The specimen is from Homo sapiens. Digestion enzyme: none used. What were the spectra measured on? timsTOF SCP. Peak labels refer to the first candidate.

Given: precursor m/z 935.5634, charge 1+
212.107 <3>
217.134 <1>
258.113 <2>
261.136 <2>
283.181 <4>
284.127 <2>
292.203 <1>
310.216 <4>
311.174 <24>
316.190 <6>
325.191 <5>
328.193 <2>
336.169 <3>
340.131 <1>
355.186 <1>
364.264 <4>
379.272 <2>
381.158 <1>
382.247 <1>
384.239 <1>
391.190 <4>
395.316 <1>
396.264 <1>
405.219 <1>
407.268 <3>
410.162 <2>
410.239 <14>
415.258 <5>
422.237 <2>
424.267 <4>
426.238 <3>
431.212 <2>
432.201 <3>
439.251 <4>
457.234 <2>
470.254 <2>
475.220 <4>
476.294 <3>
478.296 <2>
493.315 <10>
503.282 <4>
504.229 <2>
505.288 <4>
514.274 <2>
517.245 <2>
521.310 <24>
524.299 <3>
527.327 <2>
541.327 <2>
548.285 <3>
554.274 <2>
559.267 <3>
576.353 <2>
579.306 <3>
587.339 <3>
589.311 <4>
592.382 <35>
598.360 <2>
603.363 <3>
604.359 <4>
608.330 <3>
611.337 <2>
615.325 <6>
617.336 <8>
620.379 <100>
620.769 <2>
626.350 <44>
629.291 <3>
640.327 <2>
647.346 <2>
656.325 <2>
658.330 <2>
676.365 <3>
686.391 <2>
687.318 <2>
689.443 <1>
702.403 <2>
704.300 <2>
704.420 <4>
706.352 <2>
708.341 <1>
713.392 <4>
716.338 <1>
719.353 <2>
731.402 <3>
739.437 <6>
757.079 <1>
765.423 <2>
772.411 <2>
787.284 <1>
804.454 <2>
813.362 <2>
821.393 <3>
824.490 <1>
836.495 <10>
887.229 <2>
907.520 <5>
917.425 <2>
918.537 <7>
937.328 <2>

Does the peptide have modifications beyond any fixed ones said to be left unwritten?
No, none.

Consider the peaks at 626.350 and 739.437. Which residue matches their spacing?
The gap equals 113.087 and corresponds to leucine or isoleucine (L/I), which has a residue mass of 113.084.

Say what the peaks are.
316.190,y3
415.258,y4
626.350,y6
739.437,y7
836.495,y8
310.216,b3
407.268,b4
521.310,b5
620.379,b6
804.454,b8
603.363,b6-NH3
379.272,a4
493.315,a5
592.382,a6
918.537,precursor-NH3
212.107,int PN
311.174,int PNV
325.191,int LPN
422.237,int PLPN

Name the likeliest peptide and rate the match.
* VPLPNVPSI (prob. 99%)

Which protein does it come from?
Charged multivesicular body protein 4b (CHMP4B, Q9H444), residues 189 to 197 (other genes whose proteins hold it: 1).